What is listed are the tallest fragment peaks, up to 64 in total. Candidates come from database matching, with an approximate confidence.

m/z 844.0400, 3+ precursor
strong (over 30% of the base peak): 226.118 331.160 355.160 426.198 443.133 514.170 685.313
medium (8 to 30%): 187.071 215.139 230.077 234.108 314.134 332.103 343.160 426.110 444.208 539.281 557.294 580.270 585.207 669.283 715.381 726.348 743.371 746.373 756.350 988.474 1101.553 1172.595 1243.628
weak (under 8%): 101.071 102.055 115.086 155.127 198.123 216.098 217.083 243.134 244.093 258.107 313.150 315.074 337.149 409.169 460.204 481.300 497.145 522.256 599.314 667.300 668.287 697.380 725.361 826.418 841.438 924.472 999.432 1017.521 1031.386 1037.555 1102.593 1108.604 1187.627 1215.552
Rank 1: DNLTLWTADNAGEEGGEAPQEPQS isolated at M+1
Probability correct: 0.90
Formula: C105H157N29O44; Bond coverage: 12 of 23; Protein: 14-3-3 protein sigma (SFN, P31947); Species: Homo sapiens; Precursor neutral mass: 2529.098 Da (M+1 peak); Order not fixed by the main ion series: D1-N2, T7-A11, G12-E14, G15-E17, P19-Q20, Q23-S24
Explained peaks:
331.160  y3
226.118  PQ internal
685.313  y6
355.160  PQE internal
426.198  b4-H2O
230.077  b2
539.281  b5-H2O
756.350  y7
444.208  b4
343.160  b3
726.348  b6-NH3
743.371  b6
314.134  y3-NH3
215.139  LT internal
234.108  y2
557.294  b5
187.071  AD internal
580.270  PQEPQ internal
460.204  y4
313.150  y3-H2O
198.123  PQ-CO internal
337.149  PQE-H2O internal
102.055  Imm-E
1215.552  b11
217.083  y2-NH3
244.093  EGG internal
667.300  y6-H2O
668.287  y6-NH3
999.432  y10
216.098  y2-H2O
725.361  b6-H2O
258.107  QE internal
101.071  Imm-Q

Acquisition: Species: Homo sapiens. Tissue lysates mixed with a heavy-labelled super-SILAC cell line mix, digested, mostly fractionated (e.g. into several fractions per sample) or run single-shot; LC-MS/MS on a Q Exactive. The method of fragmentation was HCD.